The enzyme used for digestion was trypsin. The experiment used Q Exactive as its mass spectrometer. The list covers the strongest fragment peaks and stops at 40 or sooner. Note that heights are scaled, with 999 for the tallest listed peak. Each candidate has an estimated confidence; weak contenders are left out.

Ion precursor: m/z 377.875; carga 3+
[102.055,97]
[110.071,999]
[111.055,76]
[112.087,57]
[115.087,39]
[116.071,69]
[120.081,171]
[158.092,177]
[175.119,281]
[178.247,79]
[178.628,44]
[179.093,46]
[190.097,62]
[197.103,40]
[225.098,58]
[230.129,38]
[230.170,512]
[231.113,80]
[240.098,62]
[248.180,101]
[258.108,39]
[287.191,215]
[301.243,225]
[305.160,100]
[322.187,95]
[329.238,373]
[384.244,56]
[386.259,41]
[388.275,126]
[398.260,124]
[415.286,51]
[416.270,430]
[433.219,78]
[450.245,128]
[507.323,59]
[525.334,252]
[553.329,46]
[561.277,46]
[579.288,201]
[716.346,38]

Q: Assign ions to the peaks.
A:
175.119: y1
322.187: y2
450.245: y3
579.288: y4
716.346: y5
329.238: b1
416.270: b2
553.329: b3
158.092: y1-NH3
305.160: y2-NH3
433.219: y3-NH3
561.277: y4-H2O
398.260: b2-H2O
301.243: a1
388.275: a2
525.334: a3
197.103: internal SH-CO
225.098: internal SH
240.098: internal EQ-H2O
258.108: internal EQ
102.055: imm(E)
110.071: imm(H)
112.087: imm(R-NH3)
120.081: imm(F)
230.170: cleaved tag

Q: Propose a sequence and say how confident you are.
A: (tmt)-VSHEQFR (very strong, 99%)